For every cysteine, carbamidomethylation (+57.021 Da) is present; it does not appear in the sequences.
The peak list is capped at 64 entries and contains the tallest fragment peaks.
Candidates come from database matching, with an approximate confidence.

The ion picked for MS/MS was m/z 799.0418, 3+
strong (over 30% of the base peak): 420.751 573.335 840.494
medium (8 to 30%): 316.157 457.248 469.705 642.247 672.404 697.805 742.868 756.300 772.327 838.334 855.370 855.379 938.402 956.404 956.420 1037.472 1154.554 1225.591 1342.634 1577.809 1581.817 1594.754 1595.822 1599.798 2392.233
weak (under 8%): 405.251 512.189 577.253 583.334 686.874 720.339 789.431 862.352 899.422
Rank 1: CPDTPANVTVDAN[Ammonia-loss]GCPAVAEVVR
Conf.: 0.40
Other candidates: other [0.60]
Precursor neutral mass: 2394.104 Da
Identified fragments: 420.751 y8++ | 573.335 y5+ | 642.247 b6+ | 672.404 y6+ | 720.339 y14++ | 756.300 b7+ | 838.334 b8-NH3+ | 840.494 y8+ | 855.370 b8+ | 938.402 b9-H2O+ | 956.420 b9+ | 1037.472 b10-H2O+ | 1154.554 y11+ | 1225.591 y12+

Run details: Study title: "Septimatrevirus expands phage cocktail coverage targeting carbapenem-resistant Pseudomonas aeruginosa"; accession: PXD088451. The proteins were cleaved with trypsin. Tandem mass spectra were obtained on timsTOF HT.